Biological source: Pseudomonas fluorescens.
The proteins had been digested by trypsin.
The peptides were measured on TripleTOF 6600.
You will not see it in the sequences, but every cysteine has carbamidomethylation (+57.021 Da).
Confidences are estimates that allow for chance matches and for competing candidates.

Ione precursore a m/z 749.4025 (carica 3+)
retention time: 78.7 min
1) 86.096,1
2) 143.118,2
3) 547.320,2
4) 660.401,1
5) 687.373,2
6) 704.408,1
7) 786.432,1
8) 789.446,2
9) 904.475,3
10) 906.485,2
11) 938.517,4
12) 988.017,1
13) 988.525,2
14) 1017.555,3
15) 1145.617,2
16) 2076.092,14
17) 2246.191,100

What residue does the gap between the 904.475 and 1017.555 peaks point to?
The spacing of 113.080 matches leucine or isoleucine (L/I), whose residue mass is 113.084.

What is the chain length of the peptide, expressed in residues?
19 residues long.

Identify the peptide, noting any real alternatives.
AVTYLRPHYQLDELTASLR (99%)

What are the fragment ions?
547.320 is y5, 660.401 is y6, 789.446 is y7, 904.475 is y8, 1017.555 is y9, 1145.617 is y10, 906.485 is y15 2+, 988.017 is y16 2+, 2076.092 is y17, 704.408 is b6, 938.517 is b8, 687.373 is b6-NH3, 143.118 is a2, 2246.191 is p, 86.096 is immonium L/I, 988.525 is y16 2+ isotope

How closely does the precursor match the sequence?
Computed m/z 749.4024, giving +0.1 ppm error.

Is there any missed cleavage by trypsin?
Count: 0.